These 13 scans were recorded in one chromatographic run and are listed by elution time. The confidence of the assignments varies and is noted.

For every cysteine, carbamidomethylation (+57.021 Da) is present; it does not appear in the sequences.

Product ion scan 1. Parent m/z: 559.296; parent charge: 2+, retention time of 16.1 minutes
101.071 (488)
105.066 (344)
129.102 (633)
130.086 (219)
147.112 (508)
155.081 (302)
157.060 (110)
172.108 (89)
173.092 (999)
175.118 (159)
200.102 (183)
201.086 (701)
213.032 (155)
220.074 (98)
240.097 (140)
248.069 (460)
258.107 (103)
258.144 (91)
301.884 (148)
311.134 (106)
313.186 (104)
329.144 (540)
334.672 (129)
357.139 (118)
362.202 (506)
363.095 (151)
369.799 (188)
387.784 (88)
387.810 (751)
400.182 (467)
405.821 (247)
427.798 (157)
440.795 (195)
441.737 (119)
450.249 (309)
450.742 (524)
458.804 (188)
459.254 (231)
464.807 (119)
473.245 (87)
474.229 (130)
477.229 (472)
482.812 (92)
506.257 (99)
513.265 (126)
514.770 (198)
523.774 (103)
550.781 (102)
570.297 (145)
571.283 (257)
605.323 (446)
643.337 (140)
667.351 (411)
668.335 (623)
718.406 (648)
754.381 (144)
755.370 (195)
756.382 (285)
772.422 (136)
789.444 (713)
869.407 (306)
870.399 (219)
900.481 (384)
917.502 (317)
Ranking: unassigned

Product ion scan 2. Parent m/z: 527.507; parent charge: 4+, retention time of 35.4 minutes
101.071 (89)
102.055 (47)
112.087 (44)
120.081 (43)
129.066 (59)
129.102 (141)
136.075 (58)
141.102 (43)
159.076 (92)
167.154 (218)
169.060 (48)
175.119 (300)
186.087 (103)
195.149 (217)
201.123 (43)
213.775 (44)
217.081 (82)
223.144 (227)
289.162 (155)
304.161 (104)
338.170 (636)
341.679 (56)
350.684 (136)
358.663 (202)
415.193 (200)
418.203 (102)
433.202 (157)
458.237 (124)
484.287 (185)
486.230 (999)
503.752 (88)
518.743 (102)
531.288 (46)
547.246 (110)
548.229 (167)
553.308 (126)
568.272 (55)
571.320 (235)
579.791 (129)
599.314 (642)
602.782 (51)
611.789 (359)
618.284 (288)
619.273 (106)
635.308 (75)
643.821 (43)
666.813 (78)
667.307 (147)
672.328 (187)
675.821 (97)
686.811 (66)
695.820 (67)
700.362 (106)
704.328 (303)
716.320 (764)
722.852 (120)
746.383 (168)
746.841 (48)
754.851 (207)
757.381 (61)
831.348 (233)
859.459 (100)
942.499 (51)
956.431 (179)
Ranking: no reliable match

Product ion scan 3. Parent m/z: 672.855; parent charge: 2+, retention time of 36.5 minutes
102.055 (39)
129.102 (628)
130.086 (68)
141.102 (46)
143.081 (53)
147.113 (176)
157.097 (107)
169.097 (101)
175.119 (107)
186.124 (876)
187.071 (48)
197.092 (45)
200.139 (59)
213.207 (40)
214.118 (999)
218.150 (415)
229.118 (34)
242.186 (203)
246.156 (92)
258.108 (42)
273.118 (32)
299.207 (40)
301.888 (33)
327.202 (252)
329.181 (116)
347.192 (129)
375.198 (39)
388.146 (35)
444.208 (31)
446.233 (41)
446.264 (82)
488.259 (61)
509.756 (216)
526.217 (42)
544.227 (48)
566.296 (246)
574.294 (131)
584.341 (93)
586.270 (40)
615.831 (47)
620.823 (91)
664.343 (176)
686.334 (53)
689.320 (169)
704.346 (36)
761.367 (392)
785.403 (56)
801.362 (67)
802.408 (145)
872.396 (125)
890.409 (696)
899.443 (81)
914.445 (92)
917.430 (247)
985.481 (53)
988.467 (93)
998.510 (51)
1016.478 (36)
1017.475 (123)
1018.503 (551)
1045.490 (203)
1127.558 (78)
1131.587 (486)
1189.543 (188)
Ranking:
#1 NVLKEGQ(deam)EVEAK - 0.98
Molecular formula: C57H97N15O22
Fragment annotation:
- imm E, 102.06
- y1-H2O, 129.10
- y1-NH3, 130.09
- y1, 147.11
- a2, 186.12
- internal EG, 187.07
- b2-NH3, 197.09
- y2-H2O, 200.14
- b2, 214.12
- y2, 218.15
- internal EV, 229.12
- internal LK, 242.19
- a3, 299.21
- b3, 327.20
- y3-H2O, 329.18
- y3, 347.19
- internal KEGQ(deam), 444.21
- y4, 446.26
- y9²⁺, 509.76
- y10²⁺, 566.30
- b5, 584.34
- y11²⁺, 615.83
- prec-NH3²⁺, 664.34
- y6-H2O, 686.33
- y6, 704.35
- y7, 761.37
- y8-H2O, 872.40
- y8, 890.41
- b8, 899.44
- b9, 998.51
- y9, 1018.50
- b10, 1127.56
- y10, 1131.59

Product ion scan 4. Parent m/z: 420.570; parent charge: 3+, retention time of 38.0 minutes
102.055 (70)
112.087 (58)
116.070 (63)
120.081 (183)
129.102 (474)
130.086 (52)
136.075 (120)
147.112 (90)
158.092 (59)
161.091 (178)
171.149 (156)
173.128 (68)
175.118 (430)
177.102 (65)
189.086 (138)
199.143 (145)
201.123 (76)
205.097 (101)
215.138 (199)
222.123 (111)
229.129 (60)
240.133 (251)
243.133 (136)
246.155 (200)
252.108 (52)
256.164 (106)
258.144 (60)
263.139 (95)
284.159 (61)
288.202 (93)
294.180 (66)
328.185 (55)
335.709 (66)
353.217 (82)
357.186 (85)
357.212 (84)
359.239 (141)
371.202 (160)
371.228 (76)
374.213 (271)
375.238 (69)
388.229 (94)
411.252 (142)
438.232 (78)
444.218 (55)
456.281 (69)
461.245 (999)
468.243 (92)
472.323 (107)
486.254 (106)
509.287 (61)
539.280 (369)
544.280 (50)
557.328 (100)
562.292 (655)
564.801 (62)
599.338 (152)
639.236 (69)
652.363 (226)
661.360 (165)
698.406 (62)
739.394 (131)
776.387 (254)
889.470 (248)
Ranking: unidentified

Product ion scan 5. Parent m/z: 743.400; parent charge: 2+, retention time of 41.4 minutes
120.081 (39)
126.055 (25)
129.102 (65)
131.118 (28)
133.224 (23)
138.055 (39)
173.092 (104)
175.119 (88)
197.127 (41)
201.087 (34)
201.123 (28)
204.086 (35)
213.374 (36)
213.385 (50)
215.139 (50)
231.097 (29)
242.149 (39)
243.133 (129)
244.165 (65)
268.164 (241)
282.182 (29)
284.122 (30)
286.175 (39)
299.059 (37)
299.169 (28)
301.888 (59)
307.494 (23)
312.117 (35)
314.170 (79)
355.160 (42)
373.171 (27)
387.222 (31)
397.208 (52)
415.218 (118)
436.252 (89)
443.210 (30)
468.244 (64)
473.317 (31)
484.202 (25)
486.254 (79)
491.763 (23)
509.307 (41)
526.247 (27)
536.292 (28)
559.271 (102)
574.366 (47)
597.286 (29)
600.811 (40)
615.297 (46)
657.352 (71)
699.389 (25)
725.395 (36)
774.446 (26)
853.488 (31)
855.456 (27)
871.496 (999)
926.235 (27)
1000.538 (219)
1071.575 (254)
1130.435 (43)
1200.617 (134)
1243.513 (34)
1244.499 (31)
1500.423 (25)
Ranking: not identified

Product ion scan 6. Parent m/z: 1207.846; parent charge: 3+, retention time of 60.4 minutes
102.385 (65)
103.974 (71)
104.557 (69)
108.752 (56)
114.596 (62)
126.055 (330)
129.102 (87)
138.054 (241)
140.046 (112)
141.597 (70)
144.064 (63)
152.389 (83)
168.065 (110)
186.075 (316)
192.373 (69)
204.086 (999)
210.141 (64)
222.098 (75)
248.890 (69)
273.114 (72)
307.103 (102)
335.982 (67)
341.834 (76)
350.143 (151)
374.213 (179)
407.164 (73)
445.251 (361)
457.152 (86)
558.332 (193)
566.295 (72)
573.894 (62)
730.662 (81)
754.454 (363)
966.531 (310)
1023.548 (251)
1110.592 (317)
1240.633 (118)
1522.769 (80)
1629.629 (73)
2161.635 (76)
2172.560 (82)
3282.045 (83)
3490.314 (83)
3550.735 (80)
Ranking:
#1 AAKADDDTEDDDAEASGDDEDEVESGPDPVIAAQR isolated at M+3 - 0.60
#2 anything else - 0.40
Fragment annotation:
- y3, 374.21
- y4, 445.25
- y5, 558.33
- y7, 754.45
- y9, 966.53
- y10, 1023.55
- y11, 1110.59

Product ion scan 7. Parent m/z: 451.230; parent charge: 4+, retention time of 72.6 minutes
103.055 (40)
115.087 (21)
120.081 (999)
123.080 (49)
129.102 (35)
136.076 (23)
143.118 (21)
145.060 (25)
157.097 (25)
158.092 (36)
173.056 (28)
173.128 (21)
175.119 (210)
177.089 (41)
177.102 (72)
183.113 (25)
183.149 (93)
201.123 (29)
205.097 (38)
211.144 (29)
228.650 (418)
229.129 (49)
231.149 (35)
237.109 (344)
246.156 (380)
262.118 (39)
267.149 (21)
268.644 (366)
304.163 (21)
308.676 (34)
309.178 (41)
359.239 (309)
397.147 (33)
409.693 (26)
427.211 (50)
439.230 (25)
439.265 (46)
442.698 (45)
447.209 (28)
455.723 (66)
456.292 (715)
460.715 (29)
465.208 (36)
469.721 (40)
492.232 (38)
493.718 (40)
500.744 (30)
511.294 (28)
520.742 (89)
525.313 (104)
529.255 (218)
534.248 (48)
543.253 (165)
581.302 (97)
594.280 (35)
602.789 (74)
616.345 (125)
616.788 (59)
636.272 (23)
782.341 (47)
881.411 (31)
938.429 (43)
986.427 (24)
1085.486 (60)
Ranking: no peptide assigned

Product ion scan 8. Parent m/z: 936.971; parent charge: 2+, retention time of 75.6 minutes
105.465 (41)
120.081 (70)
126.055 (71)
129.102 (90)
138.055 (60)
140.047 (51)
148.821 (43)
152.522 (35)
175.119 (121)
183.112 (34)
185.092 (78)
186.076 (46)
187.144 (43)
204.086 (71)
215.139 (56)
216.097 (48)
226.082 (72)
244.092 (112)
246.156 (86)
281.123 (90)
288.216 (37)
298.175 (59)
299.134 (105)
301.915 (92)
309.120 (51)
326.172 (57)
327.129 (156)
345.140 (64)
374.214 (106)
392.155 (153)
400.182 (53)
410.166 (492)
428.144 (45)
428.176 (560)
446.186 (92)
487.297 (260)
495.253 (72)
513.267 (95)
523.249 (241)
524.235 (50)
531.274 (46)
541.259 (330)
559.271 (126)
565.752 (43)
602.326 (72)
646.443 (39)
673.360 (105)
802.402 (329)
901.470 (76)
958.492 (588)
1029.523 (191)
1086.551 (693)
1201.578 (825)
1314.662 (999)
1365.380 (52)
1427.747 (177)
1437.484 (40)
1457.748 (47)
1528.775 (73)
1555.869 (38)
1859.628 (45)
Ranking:
#1 ENTTIIDGAGQAAE(me)IEAR - 0.45
#2 ENTTIIDGAGQAAEIE(me)AR - 0.45
#3 anything else - 0.10
Same sequence; the site is what is uncertain.
Fragment annotation (first sequence):
- y1, 175.12
- internal TI-CO, 187.14
- internal TI, 215.14
- a2, 216.10
- b2-H2O, 226.08
- b2, 244.09
- y2, 246.16
- b3-H2O, 327.13
- b3, 345.14
- b4-H2O, 428.18
- b4, 446.19
- a5, 531.27
- b5-H2O, 541.26
- b5, 559.27
- y8, 901.47
- y9, 958.49
- y10, 1029.52
- y11, 1086.55
- y12, 1201.58
- y13, 1314.66
- y14, 1427.75

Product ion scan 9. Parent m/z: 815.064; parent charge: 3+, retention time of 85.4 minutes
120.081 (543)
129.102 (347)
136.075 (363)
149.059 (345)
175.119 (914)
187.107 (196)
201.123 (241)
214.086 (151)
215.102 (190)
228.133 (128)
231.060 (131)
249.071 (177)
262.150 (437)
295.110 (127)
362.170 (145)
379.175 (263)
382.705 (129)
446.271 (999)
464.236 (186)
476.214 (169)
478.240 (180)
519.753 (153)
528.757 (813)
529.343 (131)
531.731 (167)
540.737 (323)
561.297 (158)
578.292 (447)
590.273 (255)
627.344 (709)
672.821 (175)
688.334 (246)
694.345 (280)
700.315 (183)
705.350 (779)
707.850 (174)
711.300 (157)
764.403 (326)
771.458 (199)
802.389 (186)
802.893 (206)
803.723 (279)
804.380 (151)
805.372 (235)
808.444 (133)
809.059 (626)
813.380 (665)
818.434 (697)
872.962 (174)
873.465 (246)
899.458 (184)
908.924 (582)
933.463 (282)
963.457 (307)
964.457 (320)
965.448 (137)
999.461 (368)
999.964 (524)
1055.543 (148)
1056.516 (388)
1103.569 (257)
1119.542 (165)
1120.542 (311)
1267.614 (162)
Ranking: none found

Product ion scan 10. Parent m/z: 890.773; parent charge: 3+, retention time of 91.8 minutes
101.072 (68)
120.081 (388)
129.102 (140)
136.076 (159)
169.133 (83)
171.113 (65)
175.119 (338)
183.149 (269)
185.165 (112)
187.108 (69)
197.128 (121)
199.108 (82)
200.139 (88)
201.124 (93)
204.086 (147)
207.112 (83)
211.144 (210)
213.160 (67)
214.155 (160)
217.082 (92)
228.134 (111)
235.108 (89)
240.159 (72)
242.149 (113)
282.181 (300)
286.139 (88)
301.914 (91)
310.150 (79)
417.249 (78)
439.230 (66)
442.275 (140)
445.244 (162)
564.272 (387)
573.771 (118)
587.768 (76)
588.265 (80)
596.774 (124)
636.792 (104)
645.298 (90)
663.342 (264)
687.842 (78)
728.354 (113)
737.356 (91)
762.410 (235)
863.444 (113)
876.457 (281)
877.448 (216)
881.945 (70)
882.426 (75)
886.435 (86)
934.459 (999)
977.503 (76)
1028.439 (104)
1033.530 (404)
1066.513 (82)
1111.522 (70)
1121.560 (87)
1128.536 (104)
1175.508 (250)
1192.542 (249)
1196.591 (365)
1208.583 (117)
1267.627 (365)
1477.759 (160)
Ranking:
#1 QIEEM(ox)RGQGFPIAYVGDVVGTGSSR isolated at M+1 - 0.99
Molecular formula: C114H181N33O39S
Fragment annotation:
- a1, 101.07
- imm F, 120.08
- imm Y, 136.08
- y1, 175.12
- internal PI-CO, 183.15
- internal AY-CO, 207.11
- internal PI, 211.14
- a2, 214.16
- internal AY, 235.11
- b2, 242.15
- internal PIA, 282.18
- internal PIAY, 445.24
- y6, 564.27
- b10-H2O²⁺, 587.77
- b10-NH3²⁺, 588.27
- b10²⁺, 596.77
- b11-NH3²⁺, 636.79
- b11²⁺, 645.30
- y7, 663.34
- b13-H2O²⁺, 728.35
- b13²⁺, 737.36
- y8, 762.41
- y10, 934.46
- b9-NH3, 1028.44
- y11, 1033.53
- b10-CH4SO, 1128.54
- b10-NH3, 1175.51
- b10, 1192.54
- y12, 1196.59
- y13, 1267.63
- y15, 1477.76

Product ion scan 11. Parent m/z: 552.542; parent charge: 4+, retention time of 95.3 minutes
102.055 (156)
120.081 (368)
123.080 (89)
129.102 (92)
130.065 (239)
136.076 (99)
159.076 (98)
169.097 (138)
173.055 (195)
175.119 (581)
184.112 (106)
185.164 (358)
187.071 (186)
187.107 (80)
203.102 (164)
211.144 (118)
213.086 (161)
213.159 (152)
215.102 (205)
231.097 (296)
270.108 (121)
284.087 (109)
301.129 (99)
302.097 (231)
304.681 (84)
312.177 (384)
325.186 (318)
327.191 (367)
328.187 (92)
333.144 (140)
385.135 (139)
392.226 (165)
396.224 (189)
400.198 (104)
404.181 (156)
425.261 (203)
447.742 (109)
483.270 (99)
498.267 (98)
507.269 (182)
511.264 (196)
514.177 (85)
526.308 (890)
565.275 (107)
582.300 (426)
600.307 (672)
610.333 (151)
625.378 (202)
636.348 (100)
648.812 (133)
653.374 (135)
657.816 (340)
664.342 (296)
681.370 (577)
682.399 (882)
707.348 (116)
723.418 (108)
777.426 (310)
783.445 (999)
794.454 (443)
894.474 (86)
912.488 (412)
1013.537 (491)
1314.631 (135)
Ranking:
#1 APLNWVLVN(deam)GETETGVTLHR - 0.99
Molecular formula: C98H155N27O31
Fragment annotation:
- imm E, 102.06
- internal TG, 159.08
- b2, 169.10
- internal N(deam)G, 173.06
- y1, 175.12
- internal VL-CO, 185.16
- internal GE, 187.07
- internal VN(deam)-CO, 187.11
- internal ET-CO, 203.10
- internal PL, 211.14
- internal ET-H2O, 213.09
- internal VL, 213.16
- internal VN(deam), 215.10
- internal ET, 231.10
- internal N(deam)GE-H2O, 284.09
- internal NW, 301.13
- internal N(deam)GE, 302.10
- y5-NH3²⁺, 304.68
- y2, 312.18
- internal PLN, 325.19
- internal LVN(deam), 328.19
- y7²⁺, 392.23
- b4, 396.22
- internal NWV, 400.20
- y3, 425.26
- y8-H2O²⁺, 447.74
- y9-H2O²⁺, 498.27
- y9²⁺, 507.27
- internal PLNW, 511.26
- y4, 526.31
- b5-NH3, 565.28
- b5, 582.30
- y11²⁺, 600.31
- internal PLNWV, 610.33
- y5, 625.38
- y12-H2O²⁺, 648.81
- a6, 653.37
- y12²⁺, 657.82
- b6-NH3, 664.34
- b6, 681.37
- y6, 682.40
- y13²⁺, 707.35
- internal PLNWVL, 723.42
- b7-NH3, 777.43
- y7, 783.45
- b7, 794.45
- y8-H2O, 894.47
- y8, 912.49
- y9, 1013.54
- y12, 1314.63

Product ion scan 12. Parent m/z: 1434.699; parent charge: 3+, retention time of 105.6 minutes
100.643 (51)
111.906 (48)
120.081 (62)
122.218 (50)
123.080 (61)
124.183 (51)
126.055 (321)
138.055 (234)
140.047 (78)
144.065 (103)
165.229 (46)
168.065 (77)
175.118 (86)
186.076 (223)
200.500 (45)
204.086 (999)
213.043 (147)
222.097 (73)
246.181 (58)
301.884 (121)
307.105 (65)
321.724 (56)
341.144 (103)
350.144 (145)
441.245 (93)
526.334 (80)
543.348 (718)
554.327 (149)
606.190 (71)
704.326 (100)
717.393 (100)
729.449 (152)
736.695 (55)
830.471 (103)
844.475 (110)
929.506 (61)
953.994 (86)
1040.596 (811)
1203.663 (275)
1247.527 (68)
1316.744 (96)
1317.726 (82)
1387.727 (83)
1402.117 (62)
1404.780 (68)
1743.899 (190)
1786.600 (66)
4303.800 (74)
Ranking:
#1 AGIQAIYLSGWQVAADNNSAESM(ox)YPDQSLYPVDSVPTVVK isolated at M+2 - 0.85
#2 anything else - 0.15
Molecular formula: C191H291N47O64S
Fragment annotation:
- y2, 246.18
- internal PDQ, 341.14
- b5, 441.25
- a6, 526.33
- y5, 543.35
- b6, 554.33
- internal PDQSLY, 704.33
- b7, 717.39
- y7, 729.45
- b8, 830.47
- y8, 844.48
- y17²⁺, 953.99
- y10, 1040.60
- y11, 1203.66
- y12, 1316.74
- b13, 1387.73
- y16, 1743.90

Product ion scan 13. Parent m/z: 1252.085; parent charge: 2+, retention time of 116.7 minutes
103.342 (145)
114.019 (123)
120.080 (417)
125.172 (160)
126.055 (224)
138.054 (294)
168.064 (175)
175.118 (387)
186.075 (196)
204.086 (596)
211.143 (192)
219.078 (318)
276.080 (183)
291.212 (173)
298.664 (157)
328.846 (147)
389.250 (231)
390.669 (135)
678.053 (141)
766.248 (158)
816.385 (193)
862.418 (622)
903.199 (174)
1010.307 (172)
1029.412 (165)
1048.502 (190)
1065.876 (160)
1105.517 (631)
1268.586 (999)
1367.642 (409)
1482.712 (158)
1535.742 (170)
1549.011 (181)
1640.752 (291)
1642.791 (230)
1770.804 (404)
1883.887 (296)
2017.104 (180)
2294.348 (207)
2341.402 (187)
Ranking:
#1 M(ox)ASNSLLECLVYGWSAAEDITR isolated at M+1 - 0.85
#2 anything else - 0.15
Molecular formula: C107H168N28O37S2
Fragment annotation:
- y1, 175.12
- b2, 219.08
- y3, 389.25
- y8, 862.42
- y9, 1048.50
- y10, 1105.52
- y11, 1268.59
- y12, 1367.64
- b14, 1640.75

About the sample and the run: The proteins had been digested by trypsin. Mass spectrometer used: Q Exactive HF.